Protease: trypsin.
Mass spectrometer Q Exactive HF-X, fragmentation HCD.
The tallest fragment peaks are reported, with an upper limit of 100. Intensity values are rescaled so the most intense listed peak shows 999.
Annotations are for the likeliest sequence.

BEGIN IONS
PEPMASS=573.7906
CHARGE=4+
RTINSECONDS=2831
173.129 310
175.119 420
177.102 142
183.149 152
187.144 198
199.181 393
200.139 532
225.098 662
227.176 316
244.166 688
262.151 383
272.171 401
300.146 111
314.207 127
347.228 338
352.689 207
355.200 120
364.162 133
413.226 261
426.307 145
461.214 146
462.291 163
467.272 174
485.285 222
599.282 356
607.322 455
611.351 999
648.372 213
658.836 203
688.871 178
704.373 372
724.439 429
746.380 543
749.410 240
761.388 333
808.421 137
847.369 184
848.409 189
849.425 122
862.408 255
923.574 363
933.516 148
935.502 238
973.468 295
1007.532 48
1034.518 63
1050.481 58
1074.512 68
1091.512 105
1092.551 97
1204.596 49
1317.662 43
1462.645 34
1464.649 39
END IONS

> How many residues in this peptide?
21 amino acid residues.

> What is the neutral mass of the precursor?
Result 2291.133 Da; calc: (m/z − 1.00728) × 4.

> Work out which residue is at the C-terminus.
Residue: lysine (K).

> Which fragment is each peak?
225.098 b2 | 244.166 y2 | 352.689 y6++ | 355.200 y3-H2O | 364.162 internal PHE | 461.214 internal PPHE | 607.322 y5 | 658.836 b12++ | 704.373 y6 | 761.388 y7 | 847.369 b8 | 1034.518 y19++ | 1091.512 y10 | 1204.596 y11

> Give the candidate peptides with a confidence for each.
SHGFAAEFKLIDQSGPPHEPK [confident, 99%]

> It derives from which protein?
Double-stranded RNA-specific adenosine deaminase (Adar, Q99MU3), residues 686 to 706.